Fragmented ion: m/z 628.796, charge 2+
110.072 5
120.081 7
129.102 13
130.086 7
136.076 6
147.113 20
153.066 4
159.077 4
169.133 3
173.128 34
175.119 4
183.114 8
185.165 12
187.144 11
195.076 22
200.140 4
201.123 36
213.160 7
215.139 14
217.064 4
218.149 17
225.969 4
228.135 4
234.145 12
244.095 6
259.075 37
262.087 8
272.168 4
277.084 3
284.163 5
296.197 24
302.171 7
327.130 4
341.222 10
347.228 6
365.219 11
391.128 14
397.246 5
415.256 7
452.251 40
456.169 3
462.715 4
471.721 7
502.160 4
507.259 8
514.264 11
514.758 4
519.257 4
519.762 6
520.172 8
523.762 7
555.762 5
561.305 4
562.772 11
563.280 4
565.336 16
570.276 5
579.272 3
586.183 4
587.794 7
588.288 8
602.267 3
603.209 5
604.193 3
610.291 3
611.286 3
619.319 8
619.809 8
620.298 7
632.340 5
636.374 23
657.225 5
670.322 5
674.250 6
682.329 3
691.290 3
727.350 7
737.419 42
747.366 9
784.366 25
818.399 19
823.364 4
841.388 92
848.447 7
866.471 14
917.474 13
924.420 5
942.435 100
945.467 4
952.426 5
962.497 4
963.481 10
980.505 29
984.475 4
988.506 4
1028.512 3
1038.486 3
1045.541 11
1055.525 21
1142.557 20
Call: (+42.01)-SM(+15.99)NETAISFAK
Probability correct: 0.99
Other contenders: none found
Mods: acetylation on the N-terminus and oxidation on M2; Molecular formula: C53H85N13O20S; Explained intensity: 34%; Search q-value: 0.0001
Peak assignments:
120.081	immonium F
129.102	y(1)-H2O+
130.086	y(1)-NH3+
147.113	y(1)+
200.140	y(2)-H2O+
201.123	y(2)-NH3+
218.149	y(2)+
259.075	b(2)-H2O+
277.084	b(2)+
327.130	b(3)-CH4SO+
365.219	y(3)+
391.128	b(3)+
452.251	y(4)+
502.160	b(4)-H2O+
520.172	b(4)+
555.762	y(10)-NH3++
565.336	y(5)+
603.209	b(5)-H2O+
604.193	b(5)-NH3+
636.374	y(6)+
674.250	b(6)-H2O+
737.419	y(7)+
848.447	y(8)-H2O+
866.471	y(8)+
962.497	y(9)-H2O+
963.481	y(9)-NH3+
980.505	y(9)+
Probably mixed in: LSLTGGGYC(+57.02)LSK, 2+, precursor 628.32. Ions: y(2)+ 234.145, y(3)+ 347.228, b(4)+ 415.256, y(4)+ 507.259, y(5)+ 670.322, y(6)+ 727.350, y(7)+ 784.366, y(8)+ 841.388, y(9)+ 942.435, y(10)+ 1055.525, y(11)+ 1142.557

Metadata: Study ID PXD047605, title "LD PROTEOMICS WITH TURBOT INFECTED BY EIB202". Sample species: Scophthalmus maximus. Recorded for this sample: material: liver lipid droplets; time: 48 hours post-injection; treatment: PBS injection (control). Digestion: trypsin. These are HCD spectra acquired on Q Exactive HF.